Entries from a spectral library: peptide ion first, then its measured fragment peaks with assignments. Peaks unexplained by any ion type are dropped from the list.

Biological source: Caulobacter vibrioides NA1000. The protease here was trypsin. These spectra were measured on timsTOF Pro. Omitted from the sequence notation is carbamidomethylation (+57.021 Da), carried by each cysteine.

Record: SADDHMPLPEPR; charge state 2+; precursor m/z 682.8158
- (272.168, 3%) <y2>
- (488.753, 1%) <y8(2+)>
- (498.194, 1%) <a5>
- (508.183, 2%) <b5-H2O>
- (526.191, 5%) <b5>
- (603.782, 1%) <y10(2+)>
- (611.355, 2%) <y5>
- (629.239, 3%) <a6>
- (639.219, 1%) <b6-H2O>
- (657.230, 10%) <b6>
- (673.818, 2%) <p-H2O(2+)>
- (674.311, 3%) <p-NH3(2+)>
- (708.404, 20%) <y6>
- (1093.466, 2%) <b10>
- (1364.629, 100%) <p>
Est. probability: 99%